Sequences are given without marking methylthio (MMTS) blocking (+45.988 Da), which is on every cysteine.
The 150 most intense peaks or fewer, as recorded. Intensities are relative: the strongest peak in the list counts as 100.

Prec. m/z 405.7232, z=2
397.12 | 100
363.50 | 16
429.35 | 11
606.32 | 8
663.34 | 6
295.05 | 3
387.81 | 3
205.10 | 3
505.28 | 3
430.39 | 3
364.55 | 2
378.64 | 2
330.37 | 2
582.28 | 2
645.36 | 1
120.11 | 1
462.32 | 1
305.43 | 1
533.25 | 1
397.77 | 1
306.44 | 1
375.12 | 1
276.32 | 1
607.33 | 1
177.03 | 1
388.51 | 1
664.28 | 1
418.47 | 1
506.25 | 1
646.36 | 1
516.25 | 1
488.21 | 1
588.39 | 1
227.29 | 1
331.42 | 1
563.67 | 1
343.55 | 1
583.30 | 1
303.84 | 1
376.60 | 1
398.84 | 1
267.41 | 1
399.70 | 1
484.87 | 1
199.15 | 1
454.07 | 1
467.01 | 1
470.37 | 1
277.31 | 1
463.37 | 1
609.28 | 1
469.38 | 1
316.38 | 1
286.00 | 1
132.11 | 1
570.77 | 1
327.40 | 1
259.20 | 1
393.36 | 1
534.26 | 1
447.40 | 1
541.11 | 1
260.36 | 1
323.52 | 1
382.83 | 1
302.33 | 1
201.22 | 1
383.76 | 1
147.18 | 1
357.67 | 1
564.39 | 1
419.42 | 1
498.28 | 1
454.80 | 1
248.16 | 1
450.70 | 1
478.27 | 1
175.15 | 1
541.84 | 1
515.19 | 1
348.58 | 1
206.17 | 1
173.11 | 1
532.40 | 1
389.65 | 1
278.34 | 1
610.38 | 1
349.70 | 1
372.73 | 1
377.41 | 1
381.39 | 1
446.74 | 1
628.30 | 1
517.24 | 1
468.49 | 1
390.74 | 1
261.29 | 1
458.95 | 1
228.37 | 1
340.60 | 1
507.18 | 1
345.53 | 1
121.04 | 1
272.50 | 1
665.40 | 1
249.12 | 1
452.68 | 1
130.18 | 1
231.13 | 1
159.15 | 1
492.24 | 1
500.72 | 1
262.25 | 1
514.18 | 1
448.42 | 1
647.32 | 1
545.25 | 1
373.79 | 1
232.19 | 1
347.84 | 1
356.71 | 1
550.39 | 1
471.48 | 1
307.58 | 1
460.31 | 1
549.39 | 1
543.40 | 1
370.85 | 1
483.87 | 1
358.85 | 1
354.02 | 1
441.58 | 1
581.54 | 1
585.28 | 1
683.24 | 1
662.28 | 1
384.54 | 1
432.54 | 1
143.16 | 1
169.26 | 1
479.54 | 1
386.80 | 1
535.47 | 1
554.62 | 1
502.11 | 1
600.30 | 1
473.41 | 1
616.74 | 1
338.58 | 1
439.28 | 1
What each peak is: y5 = 505.28 | y6 +T = 606.32 | y7 +G = 663.34 | b2 +FG = 205.10 | parent-H2O++ = 397.12 | y6 M+1 = 607.33 | y7 M+1 = 664.28
Shortlist:
1. FGTSLGTK (confidence 0.98)
PTMs: none | Backbone bonds with an ion: 3 of 7 | Organism: Bemisia tabaci | Residues the ladder does not order: S4-K8

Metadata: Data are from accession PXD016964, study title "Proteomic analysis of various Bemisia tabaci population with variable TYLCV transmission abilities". The sample material stems from Bemisia tabaci. Sample conditions: material: whole adult insects; medium: cotton seedlings. The protease here was trypsin. Mass spectrometer used: LTQ Orbitrap Velos. MS2 resolution: low (0.5 m/z tolerance).